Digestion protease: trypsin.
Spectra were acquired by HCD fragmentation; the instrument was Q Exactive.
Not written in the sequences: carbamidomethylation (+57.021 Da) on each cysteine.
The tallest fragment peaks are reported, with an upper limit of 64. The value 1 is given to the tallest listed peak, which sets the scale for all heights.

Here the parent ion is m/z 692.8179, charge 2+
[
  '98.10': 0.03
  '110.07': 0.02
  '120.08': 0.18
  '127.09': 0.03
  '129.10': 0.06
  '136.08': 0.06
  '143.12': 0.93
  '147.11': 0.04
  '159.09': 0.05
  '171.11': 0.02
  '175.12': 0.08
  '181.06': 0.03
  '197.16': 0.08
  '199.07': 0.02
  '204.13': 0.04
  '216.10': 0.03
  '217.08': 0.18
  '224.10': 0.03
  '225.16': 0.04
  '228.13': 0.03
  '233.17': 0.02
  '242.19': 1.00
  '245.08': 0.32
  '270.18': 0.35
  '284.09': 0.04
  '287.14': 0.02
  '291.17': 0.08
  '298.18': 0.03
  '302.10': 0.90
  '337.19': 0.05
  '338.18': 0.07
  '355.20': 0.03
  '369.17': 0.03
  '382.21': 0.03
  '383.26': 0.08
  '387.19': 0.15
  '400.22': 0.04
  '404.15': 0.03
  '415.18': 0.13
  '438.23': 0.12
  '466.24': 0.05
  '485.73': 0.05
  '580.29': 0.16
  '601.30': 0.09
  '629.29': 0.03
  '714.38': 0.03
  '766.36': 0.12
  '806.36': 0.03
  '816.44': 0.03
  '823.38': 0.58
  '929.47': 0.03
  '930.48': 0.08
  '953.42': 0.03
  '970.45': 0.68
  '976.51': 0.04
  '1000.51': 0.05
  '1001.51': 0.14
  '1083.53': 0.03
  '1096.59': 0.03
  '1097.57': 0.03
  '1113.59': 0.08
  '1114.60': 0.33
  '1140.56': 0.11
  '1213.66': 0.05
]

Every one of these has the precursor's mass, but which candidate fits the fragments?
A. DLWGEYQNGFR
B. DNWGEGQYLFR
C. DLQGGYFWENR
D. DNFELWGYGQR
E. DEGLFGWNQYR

(E)
Ion matches (b and y): 3 for A, 1 for B, 1 for C, 3 for D and 13 for E.

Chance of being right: 99%
What each peak is: 120.08 [immonium F], 136.08 [immonium Y], 143.12 [internal GL-28], 159.09 [immonium W], 171.11 [internal GL], 175.12 [y1], 217.08 [a2], 245.08 [b2], 284.09 [b3-18], 302.10 [b3], 338.18 [y2], 387.19 [a4], 415.18 [b4], 466.24 [y3], 485.73 [y7(2+)], 580.29 [y4], 766.36 [y5], 806.36 [y6-17], 823.38 [y6], 953.42 [y7-17], 970.45 [y7], 1083.53 [y8], 1140.56 [y9]